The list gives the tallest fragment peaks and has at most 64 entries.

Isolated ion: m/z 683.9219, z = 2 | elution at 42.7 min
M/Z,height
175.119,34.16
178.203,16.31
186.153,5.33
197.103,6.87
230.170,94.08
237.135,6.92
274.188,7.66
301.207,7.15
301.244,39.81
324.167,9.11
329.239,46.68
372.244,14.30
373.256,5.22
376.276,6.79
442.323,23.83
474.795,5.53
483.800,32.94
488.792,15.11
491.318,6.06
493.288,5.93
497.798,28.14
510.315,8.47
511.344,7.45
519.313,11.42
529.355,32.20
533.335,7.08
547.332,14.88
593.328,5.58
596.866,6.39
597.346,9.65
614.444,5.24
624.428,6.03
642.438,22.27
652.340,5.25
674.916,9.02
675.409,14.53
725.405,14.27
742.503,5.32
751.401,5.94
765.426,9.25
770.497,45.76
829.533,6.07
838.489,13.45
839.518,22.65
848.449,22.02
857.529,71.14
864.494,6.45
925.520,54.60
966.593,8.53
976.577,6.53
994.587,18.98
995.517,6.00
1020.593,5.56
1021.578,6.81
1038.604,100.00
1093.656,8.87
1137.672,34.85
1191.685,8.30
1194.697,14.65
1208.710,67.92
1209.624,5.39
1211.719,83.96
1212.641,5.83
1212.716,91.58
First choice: [+229.1629]-VLSIQSHVVR - very strong, 99%
PTMs: a TMT 6/10/11-plex tag on the N-terminus
Chemical formula: C58[13C]4H108N17[15N]O16
Matched intensity: 63%
Cleavages seen: 9 of 9
Protein: Pyridoxal kinase (Pdxk, Q8K183)
Stretches of unproven order: none
Interpreted peaks: 1038.604 y9, 230.170 tag ion, 857.529 b6, 925.520 y8, 329.239 b1, 770.497 b5, 301.244 a1, 175.119 y1, 529.355 b3, 497.798 b7²⁺, 442.323 b2, 839.518 b6-H2O, 642.438 b4, 994.587 b7, 488.792 b7-H2O²⁺, 547.332 b8²⁺, 675.409 precursor-NH3²⁺, 725.405 y6, 838.489 y7, 597.346 y5, 324.167 internal SHV, 674.916 precursor-H2O²⁺, 1093.656 b8, 966.593 a7, 510.315 y4, 274.188 y2, 511.344 b3-H2O, 237.135 internal HV, 1021.578 y9-NH3, 976.577 b7-H2O, 596.866 b9²⁺, 829.533 a6, 624.428 b4-H2O, 493.288 y4-NH3, 1020.593 y9-H2O, 742.503 a5, 614.444 a4, 373.256 y3

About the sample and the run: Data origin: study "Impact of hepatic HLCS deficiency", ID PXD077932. The specimen is from Mus musculus. Sample conditions: run type: fraction series; material: liver; genotype: Hlcs floxed; time: 24 h fasted; tmt mix: eGFP-injected control and iCre-injected Hlcs liver knockout; fraction: 9. enzyme=trypsin. Data were collected with HCD fragmentation on Orbitrap Fusion Lumos.